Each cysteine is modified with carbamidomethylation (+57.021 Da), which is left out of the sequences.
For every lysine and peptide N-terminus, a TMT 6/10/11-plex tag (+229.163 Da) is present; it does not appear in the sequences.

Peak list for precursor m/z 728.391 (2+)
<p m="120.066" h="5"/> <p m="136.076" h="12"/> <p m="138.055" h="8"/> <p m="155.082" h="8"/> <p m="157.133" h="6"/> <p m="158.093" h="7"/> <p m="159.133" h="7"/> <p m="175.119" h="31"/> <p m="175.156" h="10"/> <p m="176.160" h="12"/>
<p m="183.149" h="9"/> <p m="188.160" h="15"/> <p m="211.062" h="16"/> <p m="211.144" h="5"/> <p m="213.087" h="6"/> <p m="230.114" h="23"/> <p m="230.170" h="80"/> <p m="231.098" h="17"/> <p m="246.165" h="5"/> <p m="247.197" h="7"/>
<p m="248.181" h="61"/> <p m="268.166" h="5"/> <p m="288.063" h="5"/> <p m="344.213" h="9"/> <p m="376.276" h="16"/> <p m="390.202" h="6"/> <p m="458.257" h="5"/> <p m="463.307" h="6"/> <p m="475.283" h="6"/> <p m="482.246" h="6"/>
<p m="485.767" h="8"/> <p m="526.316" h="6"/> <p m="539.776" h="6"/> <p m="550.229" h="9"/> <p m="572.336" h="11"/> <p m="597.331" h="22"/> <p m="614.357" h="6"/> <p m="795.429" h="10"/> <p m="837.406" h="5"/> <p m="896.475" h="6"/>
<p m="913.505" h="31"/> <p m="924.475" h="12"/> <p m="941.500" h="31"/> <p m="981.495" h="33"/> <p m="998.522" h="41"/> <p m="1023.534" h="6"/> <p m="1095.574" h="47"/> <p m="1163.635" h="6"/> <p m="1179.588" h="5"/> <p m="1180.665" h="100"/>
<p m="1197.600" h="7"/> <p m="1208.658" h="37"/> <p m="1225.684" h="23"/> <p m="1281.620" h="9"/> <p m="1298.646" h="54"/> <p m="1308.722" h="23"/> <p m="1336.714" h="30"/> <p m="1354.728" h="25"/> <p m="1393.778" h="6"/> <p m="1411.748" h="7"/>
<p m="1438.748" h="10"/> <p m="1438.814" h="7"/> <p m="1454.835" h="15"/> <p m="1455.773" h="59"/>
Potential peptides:
  NNRPTEGPLQT (0.99)
PTMs: only the fixed ones
Molecular formula: C58[13C]4H103N18[15N]O21
Theoretical neutral mass: 1454.7680 Da
Explained intensity: 56%
Measured neutral mass: 1454.767 Da
Stretches of unproven order: P4-E6
Fragment annotation:
- y1+, 120.066
- b1+, 344.213
- b2+, 458.257
- b3+, 614.357
- b6+, 941.500
- b7+, 998.522
- b8+, 1095.574
- b9+, 1208.658
- b10+, 1336.714
- y2-H2O+, 230.114
- y2-NH3+, 231.098
- b3-NH3+, 597.331
- b5-NH3+, 795.429
- b6-NH3+, 924.475
- b7-NH3+, 981.495
- b8-NH3++, 539.776
- a6+, 913.505
- a9+, 1180.665
- a10+, 1308.722
- p+, 1455.773
- int(GPL), 268.166
- whole tag, 230.170

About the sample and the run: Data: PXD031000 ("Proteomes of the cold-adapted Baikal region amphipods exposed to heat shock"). Conditions of this sample: organism: Eulimnogammarus verrucosus; material: whole body; mixed conditions: heat shock (24.6 °C, 24 h), control 6 °C before and after exposition, pooled reference. The digesting enzyme was trypsin. The instrument in this experiment was Q Exactive. These are deconvoluted peaks, so an ion of higher charge, the precursor included, can appear at its 1+ m/z.